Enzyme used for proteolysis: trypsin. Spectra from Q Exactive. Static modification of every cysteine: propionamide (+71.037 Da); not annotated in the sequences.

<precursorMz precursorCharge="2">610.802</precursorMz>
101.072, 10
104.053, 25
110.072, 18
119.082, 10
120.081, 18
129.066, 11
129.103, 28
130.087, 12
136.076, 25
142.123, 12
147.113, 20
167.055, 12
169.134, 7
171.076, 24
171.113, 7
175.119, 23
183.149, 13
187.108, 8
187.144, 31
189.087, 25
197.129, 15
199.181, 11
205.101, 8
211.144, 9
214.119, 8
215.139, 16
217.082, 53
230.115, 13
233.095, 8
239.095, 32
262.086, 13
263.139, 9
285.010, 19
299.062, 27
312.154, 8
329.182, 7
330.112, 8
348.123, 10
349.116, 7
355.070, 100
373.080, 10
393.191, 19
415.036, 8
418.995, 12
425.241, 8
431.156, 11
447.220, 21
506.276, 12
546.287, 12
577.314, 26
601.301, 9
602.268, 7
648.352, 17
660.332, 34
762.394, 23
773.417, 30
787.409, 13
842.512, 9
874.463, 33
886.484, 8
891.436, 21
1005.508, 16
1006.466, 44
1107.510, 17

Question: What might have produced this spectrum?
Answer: LTDENAAISMR
Confidence: 99%

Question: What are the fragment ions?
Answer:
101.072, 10 ?
104.053, 25 imm M
110.072, 18 ?
119.082, 10 ?
120.081, 18 ?
129.066, 11 ?
129.103, 28 ?
130.087, 12 ?
136.076, 25 ?
142.123, 12 ?
147.113, 20 ?
167.055, 12 ?
169.134, 7 ?
171.076, 24 ?
171.113, 7 ?
175.119, 23 y1
183.149, 13 ?
187.108, 8 ?
187.144, 31 a2
189.087, 25 ?
197.129, 15 b2-H2O
199.181, 11 ?
205.101, 8 ?
211.144, 9 ?
214.119, 8 ?
215.139, 16 b2
217.082, 53 ?
230.115, 13 ?
233.095, 8 ?
239.095, 32 ?
262.086, 13 ?
263.139, 9 ?
285.010, 19 ?
299.062, 27 ?
312.154, 8 b3-H2O
329.182, 7 ?
330.112, 8 ?
348.123, 10 ?
349.116, 7 ?
355.070, 100 ?
373.080, 10 ?
393.191, 19 y3
415.036, 8 ?
418.995, 12 ?
425.241, 8 ?
431.156, 11 ?
447.220, 21 ?
506.276, 12 y4
546.287, 12 ?
577.314, 26 y5
601.301, 9 ?
602.268, 7 ?
648.352, 17 y6
660.332, 34 ?
762.394, 23 y7
773.417, 30 ?
787.409, 13 ?
842.512, 9 ?
874.463, 33 ?
886.484, 8 ?
891.436, 21 y8
1005.508, 16 ?
1006.466, 44 y9
1107.510, 17 y10

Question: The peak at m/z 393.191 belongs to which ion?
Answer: Peak m/z 393.191 -> y3: the last 3 residues (SMR), charge 1+.